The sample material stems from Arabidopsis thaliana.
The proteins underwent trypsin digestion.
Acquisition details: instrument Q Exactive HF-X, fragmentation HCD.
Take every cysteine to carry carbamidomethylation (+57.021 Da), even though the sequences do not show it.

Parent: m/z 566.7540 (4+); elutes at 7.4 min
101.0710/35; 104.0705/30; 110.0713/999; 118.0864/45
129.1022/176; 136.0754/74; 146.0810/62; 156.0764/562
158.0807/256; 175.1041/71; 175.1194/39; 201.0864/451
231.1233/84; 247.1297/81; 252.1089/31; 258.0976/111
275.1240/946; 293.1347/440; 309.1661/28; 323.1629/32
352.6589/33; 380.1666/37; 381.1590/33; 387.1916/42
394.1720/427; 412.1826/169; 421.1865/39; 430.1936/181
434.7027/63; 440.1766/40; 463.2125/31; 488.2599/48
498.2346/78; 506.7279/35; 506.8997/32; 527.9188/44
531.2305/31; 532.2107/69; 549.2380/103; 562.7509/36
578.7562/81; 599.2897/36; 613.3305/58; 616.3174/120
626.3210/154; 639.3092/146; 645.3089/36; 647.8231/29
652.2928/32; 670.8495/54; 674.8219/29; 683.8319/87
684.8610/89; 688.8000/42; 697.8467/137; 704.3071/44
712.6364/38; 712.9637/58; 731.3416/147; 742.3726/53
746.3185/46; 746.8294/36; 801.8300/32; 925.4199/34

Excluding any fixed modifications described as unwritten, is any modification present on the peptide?
Nope.

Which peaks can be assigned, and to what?
- 101.0710: Q immonium
- 110.0713: H immonium
- 136.0754: Y immonium
- 175.1194: y1
- 323.1629: b5^2+
- 380.1666: internal-HNQ
- 387.1916: b6^2+
- 434.7027: y7^2+
- 463.2125: y8^2+
- 488.2599: y4
- 506.7279: y9^2+
- 578.7562: y11^2+
- 599.2897: y5-NH3
- 616.3174: y5
- 645.3089: b5
- 688.8000: y13^2+
- 712.6364: y19^3+
- 731.3416: y6
- 746.3185: y14^2+
- 801.8300: y15-NH3^2+
- 925.4199: y8

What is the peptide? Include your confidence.
KHNQHQDGYGSSGHDQNQAR (almost certain, 99%)

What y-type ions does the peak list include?
y1, y4, y5, y6, y7, y8, y9, y11, y13, y14 and y19.

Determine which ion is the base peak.
m/z 110.0713 is identified as H immonium, representing the immonium ion of histidine.

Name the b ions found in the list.
b5 and b6.

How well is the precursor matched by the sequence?
Calculated m/z 566.7539 implies an error of +0.3 ppm.